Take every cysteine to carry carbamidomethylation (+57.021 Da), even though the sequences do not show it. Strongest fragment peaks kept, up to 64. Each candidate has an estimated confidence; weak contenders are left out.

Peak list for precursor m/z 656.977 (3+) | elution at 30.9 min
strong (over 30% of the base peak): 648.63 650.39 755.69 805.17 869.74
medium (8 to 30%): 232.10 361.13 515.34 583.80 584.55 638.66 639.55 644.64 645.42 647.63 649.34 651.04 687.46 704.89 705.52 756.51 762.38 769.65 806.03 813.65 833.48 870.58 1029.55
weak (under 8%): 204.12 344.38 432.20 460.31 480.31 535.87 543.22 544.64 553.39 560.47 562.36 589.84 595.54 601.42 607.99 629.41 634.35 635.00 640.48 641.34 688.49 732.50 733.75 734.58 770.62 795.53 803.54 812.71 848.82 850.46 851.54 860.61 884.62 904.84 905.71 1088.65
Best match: CAEVTLEGQMYPGKGGGSK
Probability: 99%
Modified residues: only the fixed ones
Molecular formula: C82H133N23O29S2
Bond coverage: 8 of 18
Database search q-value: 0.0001
Observed mass: 1967.909 Da
Order taken from the database: C1-A2, G8-M10, P12-K19
Annotation: {"a2": 204.12, "b2": 232.10, "b3": 361.13, "b4": 460.31, "y6-H2O": 515.34, "b5-H2O": 543.22, "b10++": 560.47, "y12++": 583.80, "y13-H2O++": 639.55, "y13++": 648.63, "p-H2O+++": 651.04, "y8": 687.46, "y8 isotope": 688.49, "y14++": 704.89, "y15++": 755.69, "b7": 803.54, "y16++": 805.17, "y9-NH3": 833.48, "y9": 850.46, "y9 isotope": 851.54, "y17++": 869.74}

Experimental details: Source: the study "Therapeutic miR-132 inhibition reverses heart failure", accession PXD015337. The sample was prepared from Rattus norvegicus. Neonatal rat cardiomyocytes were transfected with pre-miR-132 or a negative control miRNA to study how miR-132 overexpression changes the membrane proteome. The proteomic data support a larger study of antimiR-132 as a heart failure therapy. Sample conditions: material: neonatal rat cardiomyocytes, membrane protein fraction. Digestion enzyme: trypsin. Mass spectrometer: Orbitrap Fusion Lumos. Expect fragment mass errors of up to 0.5 m/z.